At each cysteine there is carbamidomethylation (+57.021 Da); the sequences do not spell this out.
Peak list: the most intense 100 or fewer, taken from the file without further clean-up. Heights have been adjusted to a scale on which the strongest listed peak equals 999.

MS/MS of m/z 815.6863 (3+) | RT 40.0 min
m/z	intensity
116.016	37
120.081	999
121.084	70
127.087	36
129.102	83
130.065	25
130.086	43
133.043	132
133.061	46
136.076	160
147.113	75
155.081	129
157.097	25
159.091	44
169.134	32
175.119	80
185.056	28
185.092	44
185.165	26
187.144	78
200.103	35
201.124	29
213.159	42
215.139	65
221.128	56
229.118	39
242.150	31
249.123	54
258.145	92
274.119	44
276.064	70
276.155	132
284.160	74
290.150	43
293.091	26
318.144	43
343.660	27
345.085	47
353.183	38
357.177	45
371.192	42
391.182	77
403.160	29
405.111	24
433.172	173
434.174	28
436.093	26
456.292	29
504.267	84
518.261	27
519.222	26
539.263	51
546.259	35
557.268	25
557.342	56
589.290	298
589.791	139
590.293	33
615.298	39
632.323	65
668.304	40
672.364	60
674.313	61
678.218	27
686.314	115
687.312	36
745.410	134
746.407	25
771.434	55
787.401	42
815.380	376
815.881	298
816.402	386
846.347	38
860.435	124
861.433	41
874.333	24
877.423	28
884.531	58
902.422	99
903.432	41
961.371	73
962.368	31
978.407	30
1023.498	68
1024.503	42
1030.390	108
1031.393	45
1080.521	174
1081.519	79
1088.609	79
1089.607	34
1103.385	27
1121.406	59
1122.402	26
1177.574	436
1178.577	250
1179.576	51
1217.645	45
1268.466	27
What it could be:
1. SPVSWECDCFPGYDLQLDEK | 99%
PTMs: only the fixed ones
Calculated monoisotopic mass: 2444.0301 Da
Precursor mass error: +2.9 ppm
Matched intensity: 67%
Source protein: Pro-epidermal growth factor (EGF, P01133)
Observed mass: 2444.037 Da
Fragment annotation: 120.081 = imm. F | 121.084 = imm. F M+1 | 127.087 = int(PG-CO) | 129.102 = y1-H2O | 130.086 = y1-NH3 | 133.043 = imm. C(cam) | 136.076 = imm. Y | 147.113 = y1 | 155.081 = int(PG) | 157.097 = a2 | 159.091 = imm. W | 185.092 = b2 | 201.124 = int(DL-CO) | 229.118 = int(DL) | 242.150 = int(LQ) | 258.145 = y2-H2O | 274.119 = int(SW) | 276.064 = int(CD) | 276.155 = y2 | 284.160 = b3 | 318.144 = int(PGY) | 353.183 = b4-H2O | 357.177 = int(DLQ) | 371.192 = b4 | 391.182 = y3 | 403.160 = int(SWE) | 433.172 = int(PGYD) | 434.174 = int(PGYD) M+1 | 436.093 = int(CDC) | 504.267 = y4 | 539.263 = b5-H2O | 546.259 = int(PGYDL) | 557.268 = b5 | 589.290 = y10^2+ | 589.791 = y10^2+ M+1 | 590.293 = y10^2+ M+2 | 615.298 = y5-NH3 | 632.323 = y5 | 668.304 = b6-H2O | 674.313 = int(PGYDLQ) | 686.314 = b6 | 687.312 = b6 M+1 | 745.410 = y6 | 746.407 = y6 M+1 | 846.347 = b7 | 860.435 = y7 | 861.433 = y7 M+1 | 961.371 = b8 | 962.368 = b8 M+1 | 1023.498 = y8 | 1024.503 = y8 M+1 | 1080.521 = y9 | 1081.519 = y9 M+1 | 1103.385 = b9-H2O | 1121.406 = b9 | 1122.402 = b9 M+1 | 1177.574 = y10 | 1178.577 = y10 M+1 | 1179.576 = y10 M+2 | 1268.466 = b10
Likely also present: TLAQEGFLVDTPLAR (2+, m/z 815.95): 175.119 = y1 | 215.139 = b2 | 456.292 = y4 | 557.342 = y5 | 672.364 = y6 | 771.434 = y7 | 1088.609 = y10 | 1217.645 = y11

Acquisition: This one is from Homo sapiens. Recorded for this sample: material: urine; clinical group: healthy; extract: protein fraction (ultrafiltration retentate, digested); fraction: fraction 3-5; method: LC-MS/MS, Q Exactive. Fragmentation = HCD.